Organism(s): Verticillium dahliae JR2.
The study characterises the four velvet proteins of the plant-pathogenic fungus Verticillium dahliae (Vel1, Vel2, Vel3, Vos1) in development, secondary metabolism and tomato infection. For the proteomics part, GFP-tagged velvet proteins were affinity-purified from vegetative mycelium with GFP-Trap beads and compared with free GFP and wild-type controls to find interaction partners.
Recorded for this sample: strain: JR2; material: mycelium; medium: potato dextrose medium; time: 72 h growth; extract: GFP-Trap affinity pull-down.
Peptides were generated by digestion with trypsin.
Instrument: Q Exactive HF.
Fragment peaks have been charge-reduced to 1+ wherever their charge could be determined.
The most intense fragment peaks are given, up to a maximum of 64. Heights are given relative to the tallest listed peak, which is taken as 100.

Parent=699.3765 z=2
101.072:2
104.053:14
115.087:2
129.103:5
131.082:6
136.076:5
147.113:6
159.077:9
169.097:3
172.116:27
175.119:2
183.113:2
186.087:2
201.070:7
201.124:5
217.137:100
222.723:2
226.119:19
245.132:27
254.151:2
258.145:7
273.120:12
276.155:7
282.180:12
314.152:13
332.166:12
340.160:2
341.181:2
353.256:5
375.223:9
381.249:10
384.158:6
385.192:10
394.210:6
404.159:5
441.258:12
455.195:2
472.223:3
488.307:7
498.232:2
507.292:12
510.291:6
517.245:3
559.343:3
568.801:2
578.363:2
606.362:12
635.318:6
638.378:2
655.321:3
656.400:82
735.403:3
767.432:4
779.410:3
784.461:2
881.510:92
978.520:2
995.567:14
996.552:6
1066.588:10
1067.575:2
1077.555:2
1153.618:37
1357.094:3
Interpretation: MISANPQPALVEK - near certain
Elemental formula: C61H104N16O19S; Bonds covered: 11 of 12; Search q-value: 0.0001
Interpreted peaks:
imm. Q	101.072
imm. M	104.053
y1-H2O	129.103
int SA-CO	131.082
y1	147.113
int SA	159.077
int PA	169.097
int IS-H2O	183.113
int AN	186.087
int IS	201.124
a2	217.137
int PQ	226.119
b2	245.132
y2-H2O	258.145
int SAN	273.120
y2	276.155
int PAL	282.180
b3-H2O	314.152
b3	332.166
int NPQ	340.160
y3	375.223
int PALV	381.249
b4-H2O	385.192
int PQPA	394.210
y8++	441.258
y4	488.307
int PQPAL	507.292
int PALVE	510.291
b5	517.245
y5	559.343
y11-NH3++	568.801
int PQPALV	606.362
y6-H2O	638.378
y6	656.400
y7-NH3	767.432
y7	784.461
y8	881.510
y9-NH3	978.520
y9	995.567
y10	1066.588
y11	1153.618